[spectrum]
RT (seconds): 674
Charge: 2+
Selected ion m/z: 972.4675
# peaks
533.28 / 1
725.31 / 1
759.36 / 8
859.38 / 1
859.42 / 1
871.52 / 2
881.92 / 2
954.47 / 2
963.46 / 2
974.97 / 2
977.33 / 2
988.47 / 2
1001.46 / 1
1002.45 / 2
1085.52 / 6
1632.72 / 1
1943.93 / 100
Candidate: AIKGSADDTPSAAPEQETR
Confidence in the match: possible
Measured neutral mass: 1942.920 Da
Fragment ions:
- p, 1943.93
- y6, 759.36
- y10, 1085.52
- p-H2O++, 963.46
- y9, 988.47
- b9, 859.42
- y4, 533.28

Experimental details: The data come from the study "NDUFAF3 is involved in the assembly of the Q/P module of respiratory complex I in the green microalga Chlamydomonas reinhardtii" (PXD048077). Sample: Chlamydomonas reinhardtii. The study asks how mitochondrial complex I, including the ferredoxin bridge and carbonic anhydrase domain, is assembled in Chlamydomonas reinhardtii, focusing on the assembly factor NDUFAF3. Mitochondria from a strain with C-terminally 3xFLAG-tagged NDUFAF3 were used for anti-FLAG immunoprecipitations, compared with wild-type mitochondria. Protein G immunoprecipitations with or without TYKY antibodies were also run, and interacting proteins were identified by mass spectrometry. Experimental condition: material: purified mitochondria; extract: immunoprecipitation eluate. The digest was prepared with trypsin. The instrument in this experiment was Q Exactive.